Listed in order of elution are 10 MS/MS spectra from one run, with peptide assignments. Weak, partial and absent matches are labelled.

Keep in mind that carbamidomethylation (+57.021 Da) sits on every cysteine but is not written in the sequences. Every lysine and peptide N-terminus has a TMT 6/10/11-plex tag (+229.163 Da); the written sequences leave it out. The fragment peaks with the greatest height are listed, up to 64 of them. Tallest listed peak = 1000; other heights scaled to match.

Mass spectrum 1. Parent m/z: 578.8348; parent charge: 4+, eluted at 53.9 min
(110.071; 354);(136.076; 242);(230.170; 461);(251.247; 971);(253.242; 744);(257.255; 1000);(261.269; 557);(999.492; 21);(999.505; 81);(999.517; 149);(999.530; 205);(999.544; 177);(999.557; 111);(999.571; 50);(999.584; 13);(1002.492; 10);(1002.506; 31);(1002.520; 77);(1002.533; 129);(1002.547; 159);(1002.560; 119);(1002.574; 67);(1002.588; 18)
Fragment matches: no assignments
Sequence: none found

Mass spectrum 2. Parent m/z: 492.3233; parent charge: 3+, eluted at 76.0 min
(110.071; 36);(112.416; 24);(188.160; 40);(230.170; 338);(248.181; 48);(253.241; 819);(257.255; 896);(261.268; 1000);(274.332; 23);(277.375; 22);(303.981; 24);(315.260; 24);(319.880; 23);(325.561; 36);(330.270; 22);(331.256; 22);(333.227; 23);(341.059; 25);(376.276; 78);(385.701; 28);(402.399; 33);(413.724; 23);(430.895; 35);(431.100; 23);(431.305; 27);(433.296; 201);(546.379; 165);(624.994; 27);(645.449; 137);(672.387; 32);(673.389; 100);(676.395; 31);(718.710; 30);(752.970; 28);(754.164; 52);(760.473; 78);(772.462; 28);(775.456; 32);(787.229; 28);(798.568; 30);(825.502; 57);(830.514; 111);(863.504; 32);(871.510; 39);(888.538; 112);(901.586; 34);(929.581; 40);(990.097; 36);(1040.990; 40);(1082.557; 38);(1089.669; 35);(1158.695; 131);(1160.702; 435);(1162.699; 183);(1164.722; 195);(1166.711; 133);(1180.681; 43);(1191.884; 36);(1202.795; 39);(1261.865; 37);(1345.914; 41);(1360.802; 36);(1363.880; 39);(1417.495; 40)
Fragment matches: cleaved tag = 230.170; y1 = 376.276; y2 = 433.296; y3 = 546.379; y4 = 645.449; y5 = 760.473; b3 = 830.514; y6-NH3 = 871.510; y6 = 888.538; a4 = 901.586; b4 = 929.581
Sequence: KQDVLGK
Est. probability: 90%
Other candidates: none close
Modifications: only the fixed ones; Mass error: -0.5 ppm; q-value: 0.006; Protein's organism: Mytilus galloprovincialis

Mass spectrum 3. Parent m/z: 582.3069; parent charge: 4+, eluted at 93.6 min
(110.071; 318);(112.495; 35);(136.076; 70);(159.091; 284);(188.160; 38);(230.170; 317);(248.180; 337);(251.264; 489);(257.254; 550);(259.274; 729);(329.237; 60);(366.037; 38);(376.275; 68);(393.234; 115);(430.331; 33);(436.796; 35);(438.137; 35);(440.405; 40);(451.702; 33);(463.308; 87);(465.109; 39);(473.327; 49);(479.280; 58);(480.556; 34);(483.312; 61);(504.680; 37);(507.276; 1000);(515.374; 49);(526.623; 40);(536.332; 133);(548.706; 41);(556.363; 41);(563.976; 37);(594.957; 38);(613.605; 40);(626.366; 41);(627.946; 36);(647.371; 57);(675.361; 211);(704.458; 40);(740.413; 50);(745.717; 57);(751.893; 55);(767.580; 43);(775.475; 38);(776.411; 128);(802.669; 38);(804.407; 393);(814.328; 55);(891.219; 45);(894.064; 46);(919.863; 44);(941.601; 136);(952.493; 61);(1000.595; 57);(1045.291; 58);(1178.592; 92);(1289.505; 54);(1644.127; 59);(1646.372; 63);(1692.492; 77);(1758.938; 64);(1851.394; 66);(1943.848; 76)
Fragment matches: no assignments
Sequence: none found

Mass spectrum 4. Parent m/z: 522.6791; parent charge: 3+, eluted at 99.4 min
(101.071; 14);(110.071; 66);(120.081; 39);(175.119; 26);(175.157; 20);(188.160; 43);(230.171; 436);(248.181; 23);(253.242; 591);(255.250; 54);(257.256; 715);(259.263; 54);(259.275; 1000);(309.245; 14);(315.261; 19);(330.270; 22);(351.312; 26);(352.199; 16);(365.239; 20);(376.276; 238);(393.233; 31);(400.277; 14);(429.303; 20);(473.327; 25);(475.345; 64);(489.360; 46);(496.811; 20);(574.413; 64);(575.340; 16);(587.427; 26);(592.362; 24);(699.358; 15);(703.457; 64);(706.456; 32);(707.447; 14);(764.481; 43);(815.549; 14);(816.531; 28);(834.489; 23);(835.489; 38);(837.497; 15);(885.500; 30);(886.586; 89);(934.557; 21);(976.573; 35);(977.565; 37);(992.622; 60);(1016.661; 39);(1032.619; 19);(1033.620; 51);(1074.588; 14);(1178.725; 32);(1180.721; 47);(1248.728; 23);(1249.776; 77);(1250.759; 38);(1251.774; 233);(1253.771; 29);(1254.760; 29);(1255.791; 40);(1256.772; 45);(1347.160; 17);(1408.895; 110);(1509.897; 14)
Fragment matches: cleaved tag = 230.171; a1 = 365.239; y1 = 376.276; b1 = 393.233; y2 = 475.345; b4^2+ = 496.811; y3 = 574.413; y4 = 703.457; y5 = 816.531; b4 = 992.622
Sequence: YKLEVVK
Est. probability: 90%
Other candidates: none close
Modifications: only the fixed ones; Mass error: -0.4 ppm; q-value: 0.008; Protein's organism: Mytilus galloprovincialis

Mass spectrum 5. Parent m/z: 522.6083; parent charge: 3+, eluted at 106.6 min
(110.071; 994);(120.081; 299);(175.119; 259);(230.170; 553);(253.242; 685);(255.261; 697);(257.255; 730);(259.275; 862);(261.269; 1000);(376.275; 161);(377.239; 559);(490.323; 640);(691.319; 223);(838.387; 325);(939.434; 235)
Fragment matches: H immonium = 110.071; F immonium = 120.081; y1 = 175.119; cleaved tag = 230.170; b1 = 377.239; b2 = 490.323; y5 = 691.319; y6 = 838.387; y7 = 939.434
Sequence: FIHTFCNEIR
Est. probability: 98%
Other candidates: none close
Modifications: only the fixed ones; Mass error: +0.5 ppm; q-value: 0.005

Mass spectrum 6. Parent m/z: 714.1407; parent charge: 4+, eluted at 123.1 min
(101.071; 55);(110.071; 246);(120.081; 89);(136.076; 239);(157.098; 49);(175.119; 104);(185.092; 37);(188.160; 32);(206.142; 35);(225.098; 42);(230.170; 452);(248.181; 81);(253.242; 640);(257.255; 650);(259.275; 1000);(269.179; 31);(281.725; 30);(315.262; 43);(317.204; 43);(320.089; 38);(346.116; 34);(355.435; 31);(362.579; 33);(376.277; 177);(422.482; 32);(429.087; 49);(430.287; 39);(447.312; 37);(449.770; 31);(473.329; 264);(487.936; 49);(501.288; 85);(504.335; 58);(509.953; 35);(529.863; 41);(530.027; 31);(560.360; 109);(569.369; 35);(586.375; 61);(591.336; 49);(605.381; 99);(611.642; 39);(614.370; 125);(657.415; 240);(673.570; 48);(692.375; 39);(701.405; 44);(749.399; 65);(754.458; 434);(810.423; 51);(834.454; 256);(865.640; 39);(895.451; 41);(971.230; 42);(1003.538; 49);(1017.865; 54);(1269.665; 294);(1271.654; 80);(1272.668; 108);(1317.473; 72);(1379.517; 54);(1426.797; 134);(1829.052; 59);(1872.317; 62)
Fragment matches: no assignments
Sequence: no confident match

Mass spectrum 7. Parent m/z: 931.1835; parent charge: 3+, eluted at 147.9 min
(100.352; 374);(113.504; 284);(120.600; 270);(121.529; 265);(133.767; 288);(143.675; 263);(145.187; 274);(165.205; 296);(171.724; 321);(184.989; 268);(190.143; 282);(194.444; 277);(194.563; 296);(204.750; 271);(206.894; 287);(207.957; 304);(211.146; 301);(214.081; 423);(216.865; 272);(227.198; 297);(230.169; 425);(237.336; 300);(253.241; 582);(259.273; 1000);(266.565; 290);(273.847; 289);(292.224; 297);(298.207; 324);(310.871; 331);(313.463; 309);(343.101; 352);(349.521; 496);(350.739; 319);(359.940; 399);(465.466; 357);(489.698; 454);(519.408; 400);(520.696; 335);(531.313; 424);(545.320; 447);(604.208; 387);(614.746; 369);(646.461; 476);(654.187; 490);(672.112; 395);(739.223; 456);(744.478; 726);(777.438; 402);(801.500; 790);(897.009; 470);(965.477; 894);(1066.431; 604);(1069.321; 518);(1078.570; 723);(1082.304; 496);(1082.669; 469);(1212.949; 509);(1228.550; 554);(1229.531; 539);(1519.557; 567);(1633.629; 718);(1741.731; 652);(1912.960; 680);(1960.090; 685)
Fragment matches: cleaved tag = 230.169; y5 = 744.478; y6 = 801.500; b8 = 965.477; b9 = 1078.570
Sequence: GFTQSGGTIQTISLGQGQGPIASK
Est. probability: 60%
Other candidates: none close

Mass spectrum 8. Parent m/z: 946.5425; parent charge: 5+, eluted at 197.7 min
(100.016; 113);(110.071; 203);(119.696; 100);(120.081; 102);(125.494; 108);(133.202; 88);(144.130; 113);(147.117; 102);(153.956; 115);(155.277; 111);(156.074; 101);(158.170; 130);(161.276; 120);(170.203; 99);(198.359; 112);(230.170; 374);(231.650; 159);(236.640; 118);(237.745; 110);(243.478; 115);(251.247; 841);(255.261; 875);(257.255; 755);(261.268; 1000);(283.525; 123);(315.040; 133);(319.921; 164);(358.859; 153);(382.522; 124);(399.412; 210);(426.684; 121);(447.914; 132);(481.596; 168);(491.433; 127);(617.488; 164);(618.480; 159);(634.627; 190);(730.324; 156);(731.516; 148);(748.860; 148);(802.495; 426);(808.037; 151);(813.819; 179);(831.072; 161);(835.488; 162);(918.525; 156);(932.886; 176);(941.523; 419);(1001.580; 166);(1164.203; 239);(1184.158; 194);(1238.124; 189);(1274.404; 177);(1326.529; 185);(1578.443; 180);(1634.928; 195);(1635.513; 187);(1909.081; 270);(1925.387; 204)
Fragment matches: no assignments
Sequence: no confident match

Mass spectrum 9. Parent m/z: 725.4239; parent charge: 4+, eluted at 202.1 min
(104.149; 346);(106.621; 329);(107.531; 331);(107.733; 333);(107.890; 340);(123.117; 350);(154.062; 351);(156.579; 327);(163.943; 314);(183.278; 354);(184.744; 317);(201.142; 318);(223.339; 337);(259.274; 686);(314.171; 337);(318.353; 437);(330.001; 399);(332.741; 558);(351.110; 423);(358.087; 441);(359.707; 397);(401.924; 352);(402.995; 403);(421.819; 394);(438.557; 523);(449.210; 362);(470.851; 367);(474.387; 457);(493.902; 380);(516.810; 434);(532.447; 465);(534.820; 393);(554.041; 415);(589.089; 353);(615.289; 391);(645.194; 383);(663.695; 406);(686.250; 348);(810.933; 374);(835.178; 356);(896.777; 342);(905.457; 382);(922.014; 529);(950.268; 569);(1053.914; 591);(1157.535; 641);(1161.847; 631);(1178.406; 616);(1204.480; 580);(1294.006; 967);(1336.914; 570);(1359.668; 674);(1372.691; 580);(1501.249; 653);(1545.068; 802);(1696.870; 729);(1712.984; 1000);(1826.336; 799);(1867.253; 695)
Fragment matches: no assignments
Sequence: unknown

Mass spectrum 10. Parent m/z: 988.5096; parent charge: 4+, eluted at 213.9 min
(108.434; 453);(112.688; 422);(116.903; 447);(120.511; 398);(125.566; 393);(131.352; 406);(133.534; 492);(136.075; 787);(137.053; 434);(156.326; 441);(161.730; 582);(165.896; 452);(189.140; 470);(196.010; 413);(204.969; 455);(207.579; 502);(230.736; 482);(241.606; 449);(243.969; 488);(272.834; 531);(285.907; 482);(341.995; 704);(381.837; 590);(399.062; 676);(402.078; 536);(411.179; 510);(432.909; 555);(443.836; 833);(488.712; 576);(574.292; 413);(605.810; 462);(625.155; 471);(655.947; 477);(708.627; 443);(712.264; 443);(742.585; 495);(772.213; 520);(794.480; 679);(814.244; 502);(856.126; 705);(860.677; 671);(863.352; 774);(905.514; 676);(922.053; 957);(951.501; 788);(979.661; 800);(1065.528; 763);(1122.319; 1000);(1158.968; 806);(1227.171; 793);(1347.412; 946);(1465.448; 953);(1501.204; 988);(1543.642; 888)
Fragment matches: no assignments
Sequence: unassigned

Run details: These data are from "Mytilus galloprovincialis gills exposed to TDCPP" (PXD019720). organism=Mytilus galloprovincialis. Conditions of this sample: run type: fraction series; material: gills; mixed conditions: control, solvent control (acetone) and TDCPP 10 µg/L at 7 and 28 days; extract: high pH reversed-phase peptide fraction; fraction: fraction 7. Enzymatic digestion was performed using trypsin. Spectra were acquired on LTQ Orbitrap Elite.